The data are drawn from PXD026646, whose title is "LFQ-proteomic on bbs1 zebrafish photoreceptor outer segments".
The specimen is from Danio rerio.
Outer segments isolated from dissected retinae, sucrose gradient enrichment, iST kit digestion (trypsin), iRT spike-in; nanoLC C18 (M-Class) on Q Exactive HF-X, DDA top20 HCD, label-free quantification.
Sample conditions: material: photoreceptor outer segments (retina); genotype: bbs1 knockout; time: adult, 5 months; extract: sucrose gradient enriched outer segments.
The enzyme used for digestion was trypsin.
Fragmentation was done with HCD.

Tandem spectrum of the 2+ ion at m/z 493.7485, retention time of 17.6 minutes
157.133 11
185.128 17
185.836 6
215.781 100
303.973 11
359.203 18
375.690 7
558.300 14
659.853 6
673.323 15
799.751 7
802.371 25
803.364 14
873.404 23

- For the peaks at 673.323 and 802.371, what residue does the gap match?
  The interval measures 129.048 and matches glutamate (E), residue mass 129.043.

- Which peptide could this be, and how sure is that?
  LAEDAQPSR
Est. probability: 99%

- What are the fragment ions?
  802.371 -> y7; 873.404 -> y8; 359.203 -> y3; 185.128 -> b2; 673.323 -> y6; 558.300 -> y5; 157.133 -> a2

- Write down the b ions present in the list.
  b2.

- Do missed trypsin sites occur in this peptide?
  It has none.

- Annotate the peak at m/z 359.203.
  m/z 359.203 is labelled y3, which refers to the last 3 residues (PSR), charge 1+.

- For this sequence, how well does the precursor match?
  The error is -0.4 ppm relative to the theoretical m/z of 493.7487.